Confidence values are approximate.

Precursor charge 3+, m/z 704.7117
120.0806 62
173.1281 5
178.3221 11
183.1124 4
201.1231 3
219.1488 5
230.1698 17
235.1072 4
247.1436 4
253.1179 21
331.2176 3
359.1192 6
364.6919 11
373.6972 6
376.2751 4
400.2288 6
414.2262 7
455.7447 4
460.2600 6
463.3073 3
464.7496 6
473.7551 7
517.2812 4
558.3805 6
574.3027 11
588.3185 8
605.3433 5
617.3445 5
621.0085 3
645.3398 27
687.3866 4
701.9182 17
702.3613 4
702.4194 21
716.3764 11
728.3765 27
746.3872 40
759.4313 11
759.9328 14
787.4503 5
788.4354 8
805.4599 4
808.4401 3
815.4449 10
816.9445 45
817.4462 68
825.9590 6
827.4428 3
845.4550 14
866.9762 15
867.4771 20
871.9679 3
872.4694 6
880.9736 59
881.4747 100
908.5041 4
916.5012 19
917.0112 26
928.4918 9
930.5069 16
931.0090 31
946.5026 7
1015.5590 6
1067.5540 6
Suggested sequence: [TMT6plex]-TEGGATVTVK[TMT6plex]DDQVFS, probability 99%
PTMs: a TMT 6/10/11-plex tag on the N-terminus and a TMT 6/10/11-plex tag on K10; Precursor mass error: -0.9 ppm; Explained intensity: 78%; Bonds covered: 14 of 15; Source protein: Myosin-4 (Myh4, Q5SX39); Location: 64-79; Observed mass: 2111.113 Da; Specificity: one end was not made by the enzyme; Order not shown by the fragments: F15-S16
Labelled peaks: 881.4747 b13(2+) 13C, 817.4462 b12(2+) 13C, 120.0806 imm. F, 880.9736 b13(2+), 816.9445 b12(2+), 746.3872 b6, 931.0090 b14(2+) 13C, 728.3765 b6-H2O, 645.3398 b5, 702.4194 b10(2+) 13C, 253.1179 y2, 701.9182 b10(2+), 230.1698 tag ion, 930.5069 b14(2+), 759.9328 b11(2+) 13C, 845.4550 b7, 759.4313 b11(2+), 574.3027 b4, 716.3764 K[TMT6plex]DDQ internal, 928.4918 b8-H2O, 588.3185 K[TMT6plex]DD internal, 946.5026 b8, 460.2600 b2, 359.1192 DDQ internal, 1067.5540 y7, 558.3805 TVK[TMT6plex] internal, 872.4694 b13-H2O(2+) 13C, 173.1281 TV-CO internal, 219.1488 VF-CO internal, 617.3445 a5, 687.3866 VK[TMT6plex]DD internal, 235.1072 y2-H2O, 517.2812 b3, 247.1436 VF internal, 183.1124 TV-H2O internal, 201.1231 TV internal, 871.9679 b13-H2O(2+), 827.4428 b7-H2O, 331.2176 b1

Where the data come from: The origin of the sample is Mus musculus. Conditions of this sample: strain: C57BL/6J; material: quadriceps muscle; extract: TiO2 phosphopeptide enrichment (acetyl-lysine flow-through); sex: female; mixed groups: young, aged, aged + Corylin, pooled reference. The proteins underwent trypsin digestion. The instrument used was Orbitrap Fusion Lumos.